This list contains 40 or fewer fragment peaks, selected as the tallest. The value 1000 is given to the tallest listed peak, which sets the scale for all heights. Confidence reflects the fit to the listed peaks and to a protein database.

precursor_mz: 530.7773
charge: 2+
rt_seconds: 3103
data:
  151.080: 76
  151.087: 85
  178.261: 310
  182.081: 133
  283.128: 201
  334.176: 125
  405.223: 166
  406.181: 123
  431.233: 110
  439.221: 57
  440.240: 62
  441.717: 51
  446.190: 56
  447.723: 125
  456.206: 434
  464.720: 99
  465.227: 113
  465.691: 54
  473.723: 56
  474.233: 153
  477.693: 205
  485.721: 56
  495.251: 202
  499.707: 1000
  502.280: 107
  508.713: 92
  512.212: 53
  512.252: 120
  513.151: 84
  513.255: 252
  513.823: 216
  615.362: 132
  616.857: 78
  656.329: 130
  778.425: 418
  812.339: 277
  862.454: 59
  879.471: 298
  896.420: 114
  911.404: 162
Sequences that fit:
  LPGHPLYTY (confidence 0.99)
Modifications: none | Molecular formula: C52H73N11O13 | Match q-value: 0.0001 | Protein match: Zinc finger protein 703 (ZNF703, Q9H7S9) | Taxon: Homo sapiens | Neutral mass: 1059.540 Da | Order not fixed by the main ion series: P2-H4
Interpreted peaks: y1 182.08, y2 283.13, b4 405.22, b8-H2O^2 431.23, b8^2 440.24, y3 446.19, y8-H2O^2 465.23, y8^2 474.23, b5 502.28, b6 615.36, y5 656.33, b7 778.43, b8 879.47

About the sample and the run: Taxon: Homo sapiens. Sample conditions: material: brain tumor tissue; clinical group: medulloblastoma; extract: HLA class I immunoprecipitation (W6/32). Digestion enzyme: none used. These are CID spectra acquired on Orbitrap Fusion Lumos.